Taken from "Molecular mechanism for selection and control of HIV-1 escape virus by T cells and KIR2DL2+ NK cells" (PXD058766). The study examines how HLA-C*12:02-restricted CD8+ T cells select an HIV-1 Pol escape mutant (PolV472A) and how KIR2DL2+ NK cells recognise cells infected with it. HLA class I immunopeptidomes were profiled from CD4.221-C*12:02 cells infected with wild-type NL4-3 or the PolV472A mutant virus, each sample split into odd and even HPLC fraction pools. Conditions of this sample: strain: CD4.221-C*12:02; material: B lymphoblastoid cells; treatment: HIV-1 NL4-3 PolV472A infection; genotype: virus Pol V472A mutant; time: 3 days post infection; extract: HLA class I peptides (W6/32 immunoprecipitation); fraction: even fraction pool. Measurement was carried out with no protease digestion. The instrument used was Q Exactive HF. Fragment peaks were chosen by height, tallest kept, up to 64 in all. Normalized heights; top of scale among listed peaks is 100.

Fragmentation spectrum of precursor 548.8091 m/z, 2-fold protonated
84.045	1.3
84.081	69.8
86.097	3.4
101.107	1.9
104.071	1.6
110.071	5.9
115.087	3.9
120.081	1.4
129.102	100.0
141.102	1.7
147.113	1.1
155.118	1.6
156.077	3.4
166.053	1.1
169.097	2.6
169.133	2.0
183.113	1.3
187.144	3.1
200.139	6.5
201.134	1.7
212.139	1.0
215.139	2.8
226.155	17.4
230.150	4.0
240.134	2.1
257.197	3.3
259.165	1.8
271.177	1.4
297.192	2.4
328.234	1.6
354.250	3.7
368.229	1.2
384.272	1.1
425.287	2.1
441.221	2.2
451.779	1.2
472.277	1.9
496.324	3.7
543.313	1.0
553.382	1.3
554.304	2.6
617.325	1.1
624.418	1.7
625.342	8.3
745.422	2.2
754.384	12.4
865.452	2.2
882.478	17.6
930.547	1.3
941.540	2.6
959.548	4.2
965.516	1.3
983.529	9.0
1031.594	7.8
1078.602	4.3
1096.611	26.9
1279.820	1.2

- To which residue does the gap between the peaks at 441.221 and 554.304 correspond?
  The peaks are 113.083 apart, matching leucine or isoleucine (L/I) with residue mass 113.084.

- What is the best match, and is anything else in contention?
  LTKEAIREH, probability 0.99

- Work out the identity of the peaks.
  156.077 (y1), 441.221 (y3), 554.304 (y4), 625.342 (y5), 754.384 (y6), 882.478 (y7), 983.529 (y8), 215.139 (b2), 472.277 (b4), 543.313 (b5), 941.540 (b8), 865.452 (y7-NH3), 965.516 (y8-H2O), 187.144 (a2), 1096.611 (precursor), 84.045 (E-H2O immonium), 84.081 (K-NH3 immonium), 86.097 (L/I immonium), 101.107 (K immonium), 110.071 (H immonium)

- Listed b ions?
  b2, b4, b5 and b8.

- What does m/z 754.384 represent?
  m/z 754.384, ion y6, the last 6 residues (EAIREH), charge 1+.

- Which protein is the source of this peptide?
  Transcription elongation factor A protein 1 (TCEA1, P23193, Homo sapiens), residues 240 to 248.

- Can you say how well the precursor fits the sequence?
  Calculated m/z 548.8091 implies an error of 0.0 ppm.